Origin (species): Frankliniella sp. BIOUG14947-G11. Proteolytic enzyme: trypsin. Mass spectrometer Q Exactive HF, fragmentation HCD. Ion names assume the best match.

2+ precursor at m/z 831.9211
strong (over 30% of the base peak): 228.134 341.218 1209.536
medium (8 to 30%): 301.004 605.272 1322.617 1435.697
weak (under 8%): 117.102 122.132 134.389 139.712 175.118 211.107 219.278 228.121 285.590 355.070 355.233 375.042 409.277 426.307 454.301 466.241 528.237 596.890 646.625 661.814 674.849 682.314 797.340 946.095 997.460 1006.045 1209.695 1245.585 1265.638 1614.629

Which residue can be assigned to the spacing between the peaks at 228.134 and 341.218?
The observed gap, 113.084, agrees with the residue mass of leucine or isoleucine (L/I), 113.084.

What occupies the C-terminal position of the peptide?
Arginine, written R.

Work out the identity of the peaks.
175.118 = y(1); 466.241 = y(4); 682.314 = y(6); 797.340 = y(7); 997.460 = y(8); 1209.536 = y(10); 605.272 = y(10)^2+; 1322.617 = y(11); 661.814 = y(11)^2+; 1435.697 = y(12); 228.134 = b(2); 341.218 = b(3); 454.301 = b(4); 211.107 = b(2)-17; 426.307 = a(4); 355.233 = int. QLL

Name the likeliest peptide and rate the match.
VQLLPDK[+72.0211]DSESGFR
Match confidence: 90%
Also possible: nothing close